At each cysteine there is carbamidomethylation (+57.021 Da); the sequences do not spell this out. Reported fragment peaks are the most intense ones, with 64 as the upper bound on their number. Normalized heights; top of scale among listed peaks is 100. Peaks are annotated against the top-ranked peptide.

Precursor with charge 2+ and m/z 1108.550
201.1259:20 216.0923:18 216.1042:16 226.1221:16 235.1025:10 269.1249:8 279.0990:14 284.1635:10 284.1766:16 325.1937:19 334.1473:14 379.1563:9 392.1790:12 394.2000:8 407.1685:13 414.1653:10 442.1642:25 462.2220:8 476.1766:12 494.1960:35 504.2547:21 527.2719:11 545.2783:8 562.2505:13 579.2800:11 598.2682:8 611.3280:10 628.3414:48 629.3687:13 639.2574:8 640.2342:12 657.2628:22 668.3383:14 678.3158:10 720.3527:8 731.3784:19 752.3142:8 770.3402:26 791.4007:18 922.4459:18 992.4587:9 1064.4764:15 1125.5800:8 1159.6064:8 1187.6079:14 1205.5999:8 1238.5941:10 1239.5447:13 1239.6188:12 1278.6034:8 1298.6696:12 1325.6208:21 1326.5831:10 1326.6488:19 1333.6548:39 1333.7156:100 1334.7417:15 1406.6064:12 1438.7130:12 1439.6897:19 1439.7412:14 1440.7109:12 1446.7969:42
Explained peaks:
y2: 284.1766
y12: 1333.7156
y13: 1446.7969
b2: 216.1042
b4: 494.1960
b5: 657.2628
b6: 770.3402
b5-H2O: 639.2574
b5-NH3: 640.2342
internal PQV: 325.1937
Top hit: SQYDYILPQVSFTAVGYHK - 0.90
Intensity explained: 29%
Bond coverage: 6 of 18
Precursor neutral mass: 2215.085 Da
Residues the ladder does not order: S1-Q2, Y3-D4, P8-Y17, H18-K19

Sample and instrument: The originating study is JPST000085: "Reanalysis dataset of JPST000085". The sample derives from Homo sapiens. Deep single-shot proteome profiling of a human induced pluripotent stem cell line using a two-meter monolithic silica C18 capillary column without prefractionation. There are no experimental groups; runs appear to be repeated analyses of three samples. Sample details: strain: 585A1 induced pluripotent stem cell line; material: cells. Protease: trypsin. The spectra were recorded on TripleTOF 5600.